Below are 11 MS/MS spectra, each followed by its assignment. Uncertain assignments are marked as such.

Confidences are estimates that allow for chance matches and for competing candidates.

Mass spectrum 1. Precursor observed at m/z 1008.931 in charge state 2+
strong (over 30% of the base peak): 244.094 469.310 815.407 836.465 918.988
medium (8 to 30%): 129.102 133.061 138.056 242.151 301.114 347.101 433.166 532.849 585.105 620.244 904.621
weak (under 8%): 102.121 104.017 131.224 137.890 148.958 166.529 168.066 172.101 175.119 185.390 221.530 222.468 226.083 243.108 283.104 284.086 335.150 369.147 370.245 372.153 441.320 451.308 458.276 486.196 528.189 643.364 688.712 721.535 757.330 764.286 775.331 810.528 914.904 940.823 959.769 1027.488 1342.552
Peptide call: KLQVC(+71.04)GDPDGEENGANEGN [low]
Assigned peaks: b7 at 815.407, b4 at 469.310, y1 at 133.061, y3-H2O at 301.114, internal C(+71.04)GD at 347.101, y4 at 433.166, internal NGA at 243.108, internal ENGA at 372.153, b9 at 1027.488, b14++ at 757.330, b5 at 643.364, y5-H2O at 486.196, b3 at 370.245, a4 at 441.320, b4-H2O at 451.308

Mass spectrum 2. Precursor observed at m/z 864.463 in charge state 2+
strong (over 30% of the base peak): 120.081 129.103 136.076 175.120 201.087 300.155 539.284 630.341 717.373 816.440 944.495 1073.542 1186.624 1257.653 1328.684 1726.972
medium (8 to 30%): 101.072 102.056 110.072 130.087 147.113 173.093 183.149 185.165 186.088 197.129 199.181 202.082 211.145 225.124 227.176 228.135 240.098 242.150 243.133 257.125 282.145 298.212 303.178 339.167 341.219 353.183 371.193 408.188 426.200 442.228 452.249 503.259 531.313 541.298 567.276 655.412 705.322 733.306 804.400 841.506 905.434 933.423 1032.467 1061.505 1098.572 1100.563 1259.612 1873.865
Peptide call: EAVVAALEQVSPQMVR via the M+1 peak [fairly high]
Intensity explained: 51%
Cleavages seen: 10 of 15
Protein match: Peptidase, putative (Tb08.10K10.800, Q57YQ9)
Protein's organism: Trypanosoma brucei
Assigned peaks: y6 at 717.373, y9 at 1073.542, y10 at 1186.624, y8 at 944.495, y5 at 630.341, y1 at 175.120, y11 at 1257.653, b2 at 201.087, y7 at 816.440, b3 at 300.155, b6 at 541.298, immonium Q at 101.072, internal LEQ at 371.193, internal VAA at 242.150, internal LEQ-H2O at 353.183, a1 at 102.056, a2 at 173.093, internal ALEQ at 442.228, internal QV at 228.135, b3-H2O at 282.145, internal AVVA at 341.219, b5-H2O at 452.249, internal LE-H2O at 225.124, internal LE at 243.133

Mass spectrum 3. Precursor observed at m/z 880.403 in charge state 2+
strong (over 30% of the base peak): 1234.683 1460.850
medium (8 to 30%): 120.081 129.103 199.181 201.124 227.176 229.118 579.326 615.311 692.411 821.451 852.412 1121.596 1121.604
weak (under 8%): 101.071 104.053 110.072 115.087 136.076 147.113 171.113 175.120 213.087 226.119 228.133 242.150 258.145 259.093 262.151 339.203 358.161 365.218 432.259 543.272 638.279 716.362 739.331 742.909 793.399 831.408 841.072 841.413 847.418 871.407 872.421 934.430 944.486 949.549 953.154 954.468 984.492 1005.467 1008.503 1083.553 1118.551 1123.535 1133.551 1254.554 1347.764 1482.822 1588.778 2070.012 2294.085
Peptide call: VEEFMDGVLTC(+57.02)TTEK via the M+1 peak [high]
Intensity explained: 19%
Cleavages seen: 8 of 14
Protein match: Choline/ethanolamine kinase, putative (Tb05.28F8.30, Q57W59)
Protein's organism: Trypanosoma brucei
Assigned peaks: b2 at 229.118, y7 at 852.412, immonium F at 120.081, y1-H2O at 129.103, a2 at 201.124, b3 at 358.161, y6 at 739.331, y9 at 1008.503, y10 at 1123.535, y5 at 638.279, y1 at 147.113, y2-H2O at 258.145, immonium M at 104.053

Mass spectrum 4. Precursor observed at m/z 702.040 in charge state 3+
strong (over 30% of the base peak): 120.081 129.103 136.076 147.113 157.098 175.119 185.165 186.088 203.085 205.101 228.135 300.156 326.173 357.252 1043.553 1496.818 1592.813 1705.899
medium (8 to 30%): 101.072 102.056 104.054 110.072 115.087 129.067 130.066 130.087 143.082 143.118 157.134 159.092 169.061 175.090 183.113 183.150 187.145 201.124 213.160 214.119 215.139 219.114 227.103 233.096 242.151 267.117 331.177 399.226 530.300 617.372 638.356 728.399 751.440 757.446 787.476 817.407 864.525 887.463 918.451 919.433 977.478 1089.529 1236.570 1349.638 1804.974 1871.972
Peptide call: ADLVIGAYRDQN(+0.98)GLPYPLK [fairly high] / ADLVIGAYRDQ(+0.98)NGLPYPLK [very low]
These differ only in where the modification sits.
Intensity explained: 35%
Cleavages seen: 7 of 18
Protein match: Aspartate aminotransferase (Tb10.70.3710, Q38BN3)
Protein's organism: Trypanosoma brucei
Assigned peaks, taking the likeliest candidate: y14 at 1592.813, y15 at 1705.899, b3 at 300.156, immonium Y at 136.076, y1-H2O at 129.103, y3 at 357.252, y1 at 147.113, y16 at 1804.974, b4 at 399.226, immonium Q at 101.072, y1-NH3 at 130.087, y7 at 787.476, y5 at 617.372, b2-H2O at 169.061, internal IGA at 242.151

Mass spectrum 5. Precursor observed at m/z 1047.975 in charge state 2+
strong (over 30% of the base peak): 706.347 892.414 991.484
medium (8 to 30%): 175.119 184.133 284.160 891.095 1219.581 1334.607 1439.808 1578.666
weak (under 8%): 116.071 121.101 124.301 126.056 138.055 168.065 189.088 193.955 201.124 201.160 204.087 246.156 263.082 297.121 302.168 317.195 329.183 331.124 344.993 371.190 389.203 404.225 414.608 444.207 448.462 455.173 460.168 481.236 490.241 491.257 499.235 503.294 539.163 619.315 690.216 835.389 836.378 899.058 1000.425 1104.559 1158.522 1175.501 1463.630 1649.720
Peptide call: STLSGADEDDIVGESQSSAAR [medium]
Assigned peaks: y9 at 892.414, y10 at 991.484, y7 at 706.347, y15 at 1578.666, b3-H2O at 284.160, y13 at 1334.607, y12 at 1219.581, y1 at 175.119, y8 at 835.389, y11 at 1104.559, y5 at 491.257, y4 at 404.225, internal LS at 201.124, internal SGAD at 331.124, y6 at 619.315, y3 at 317.195, y2 at 246.156, b2 at 189.088, b3 at 302.168, y16 at 1649.720, b4 at 389.203, b4-H2O at 371.190, internal LSGA at 329.183

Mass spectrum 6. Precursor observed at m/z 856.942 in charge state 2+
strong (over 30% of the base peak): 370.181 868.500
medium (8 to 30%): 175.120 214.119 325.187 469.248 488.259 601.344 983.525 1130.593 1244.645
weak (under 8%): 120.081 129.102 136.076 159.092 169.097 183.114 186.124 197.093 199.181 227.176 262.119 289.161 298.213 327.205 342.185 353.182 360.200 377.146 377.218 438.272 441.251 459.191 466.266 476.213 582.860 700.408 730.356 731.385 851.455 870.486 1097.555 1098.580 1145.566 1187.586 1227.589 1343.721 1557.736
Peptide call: C(+39.99)LIVNFDPAVIQANR [medium]
Assigned peaks: y8 at 868.500, b3 at 370.181, y9 at 983.525, y11 at 1244.645, y5 at 601.344, y10 at 1130.593, internal VN at 214.119, b4 at 469.248, y4 at 488.259, y1 at 175.120, a3 at 342.185, immonium F at 120.081, b6 at 730.356, internal LI-CO at 199.181, y3 at 360.200, internal NF at 262.119, internal LI at 227.176, y6 at 700.408, internal PA at 169.097, y2 at 289.161, a4 at 441.251, internal NFD at 377.146, internal IVN at 327.205, internal VNFD at 476.213, y12 at 1343.721, internal VN-CO at 186.124

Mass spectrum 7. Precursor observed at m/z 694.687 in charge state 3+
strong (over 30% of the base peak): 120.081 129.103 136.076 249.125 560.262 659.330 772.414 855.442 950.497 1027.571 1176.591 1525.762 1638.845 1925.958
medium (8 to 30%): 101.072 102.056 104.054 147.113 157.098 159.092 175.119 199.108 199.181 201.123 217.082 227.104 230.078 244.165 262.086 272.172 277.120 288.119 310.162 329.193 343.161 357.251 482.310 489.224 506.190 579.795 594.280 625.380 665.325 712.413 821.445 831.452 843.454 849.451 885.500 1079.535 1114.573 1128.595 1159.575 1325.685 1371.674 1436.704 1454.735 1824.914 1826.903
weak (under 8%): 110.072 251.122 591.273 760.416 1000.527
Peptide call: GVTDALAEQK(+226.08)MSPQRPK [fairly high]
Intensity explained: 34%
Cleavages seen: 12 of 16
Protein match: non-specific serine/threonine protein kinase (25N14.205, Q586J4)
Protein's organism: Trypanosoma brucei
Assigned peaks: a2 at 129.103, y15 at 1925.958, y11 at 1525.762, y12 at 1638.845, y13++ at 855.442, y5 at 625.380, y14 at 1824.914, b2 at 157.098, y6 at 712.413, y1 at 147.113, y10 at 1454.735, internal TDA at 288.119, y10-H2O at 1436.704, immonium Q at 101.072, immonium M at 104.054, y7 at 843.454, y2 at 244.165, immonium E at 102.056, y9 at 1325.685

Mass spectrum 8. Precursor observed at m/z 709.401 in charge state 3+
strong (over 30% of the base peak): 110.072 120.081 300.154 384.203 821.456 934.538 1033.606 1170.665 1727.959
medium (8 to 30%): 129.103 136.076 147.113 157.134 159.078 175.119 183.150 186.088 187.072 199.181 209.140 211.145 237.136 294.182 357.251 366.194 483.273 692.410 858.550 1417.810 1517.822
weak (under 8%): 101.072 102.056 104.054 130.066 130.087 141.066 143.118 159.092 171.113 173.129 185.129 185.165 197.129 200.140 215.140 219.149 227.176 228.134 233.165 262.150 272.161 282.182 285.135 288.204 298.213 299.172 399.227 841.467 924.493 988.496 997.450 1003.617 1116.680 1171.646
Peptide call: GEIVPLATDDEKPLVAAIFK [medium]
Assigned peaks: y16 at 1727.959, immonium F at 120.081, b3 at 300.154, b2 at 187.072, y1-H2O at 129.103, y1 at 147.113, y14 at 1517.822, y2 at 294.182, y8 at 858.550, a2 at 159.078, y1-NH3 at 130.087, internal PLA at 282.182, a3 at 272.161, immonium E at 102.056, b4 at 399.227

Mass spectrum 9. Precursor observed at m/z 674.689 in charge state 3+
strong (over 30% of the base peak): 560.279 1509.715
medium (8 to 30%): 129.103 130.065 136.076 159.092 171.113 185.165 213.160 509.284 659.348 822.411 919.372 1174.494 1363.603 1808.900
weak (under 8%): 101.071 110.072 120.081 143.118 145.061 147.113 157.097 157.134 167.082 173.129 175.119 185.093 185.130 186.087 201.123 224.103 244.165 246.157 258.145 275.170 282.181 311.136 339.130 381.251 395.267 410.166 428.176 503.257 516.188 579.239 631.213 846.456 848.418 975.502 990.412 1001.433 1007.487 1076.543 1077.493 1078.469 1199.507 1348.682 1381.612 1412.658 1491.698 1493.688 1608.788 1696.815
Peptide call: VLISVPGSC(+57.02)NDKELPHQK via the M+1 peak [fairly high]
Intensity explained: 42%
Cleavages seen: 8 of 17
Assigned peaks: y13 at 1509.715, a2 at 185.165, b2 at 213.160, y4 at 509.284, y1-H2O at 129.103, y16 at 1808.900, y13-H2O at 1491.698, y14 at 1608.788, y1 at 147.113, internal PGSC(+57.02)N at 516.188, b4-H2O at 395.267, immonium H at 110.072, immonium Q at 101.071, y15++ at 848.418, y12 at 1412.658, y2-NH3 at 258.145, y2 at 275.170, internal PGSC(+57.02)ND at 631.213

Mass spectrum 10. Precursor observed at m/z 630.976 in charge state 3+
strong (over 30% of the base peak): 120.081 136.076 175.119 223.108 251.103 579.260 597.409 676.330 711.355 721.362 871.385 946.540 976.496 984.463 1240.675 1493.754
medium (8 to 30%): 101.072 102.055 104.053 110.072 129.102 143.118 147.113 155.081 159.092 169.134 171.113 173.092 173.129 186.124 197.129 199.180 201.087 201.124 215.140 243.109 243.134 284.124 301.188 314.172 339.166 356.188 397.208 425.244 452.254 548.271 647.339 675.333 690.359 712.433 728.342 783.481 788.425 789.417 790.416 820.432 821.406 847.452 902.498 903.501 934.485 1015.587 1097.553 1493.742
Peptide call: SYFPGE(+14.02)VILC(+57.02)PHSTNR [very low]
Assigned peaks: immonium F at 120.081, immonium Y at 136.076, a2 at 223.108, y13 at 1493.754, y8 at 984.463, y1 at 175.119, y6 at 711.355, y7 at 871.385, b2 at 251.103, internal PGE(+14.02)V at 397.208, y9 at 1097.553, immonium H at 110.072

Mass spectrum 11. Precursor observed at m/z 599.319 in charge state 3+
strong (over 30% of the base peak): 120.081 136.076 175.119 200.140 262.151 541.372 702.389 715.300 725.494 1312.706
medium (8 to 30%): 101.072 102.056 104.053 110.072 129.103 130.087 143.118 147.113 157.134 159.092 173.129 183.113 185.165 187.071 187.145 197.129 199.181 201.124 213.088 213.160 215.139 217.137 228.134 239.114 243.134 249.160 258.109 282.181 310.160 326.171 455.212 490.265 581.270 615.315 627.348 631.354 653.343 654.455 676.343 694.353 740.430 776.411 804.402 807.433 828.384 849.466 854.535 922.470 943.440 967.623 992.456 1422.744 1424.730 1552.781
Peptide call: NLQQPITH(+57.02)ILGFDSR [medium]
Assigned peaks: immonium F at 120.081, y1 at 175.119, y2 at 262.151, a2 at 200.140, y11 at 1312.706, y12-H2O at 1422.744, y6-H2O at 676.343, immonium Q at 101.072, y6 at 694.353, immonium H at 110.072, y7 at 807.433, y5 at 581.270, b2 at 228.134

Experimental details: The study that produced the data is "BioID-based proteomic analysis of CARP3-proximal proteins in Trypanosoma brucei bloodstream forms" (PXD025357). Taxonomy: Trypanosoma brucei. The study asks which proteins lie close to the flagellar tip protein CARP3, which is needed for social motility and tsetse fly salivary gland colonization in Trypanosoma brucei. Proteins were proteolysed with trypsin. Data were collected on Q Exactive. These are deconvoluted peaks, so an ion of higher charge, the precursor included, can appear at its 1+ m/z.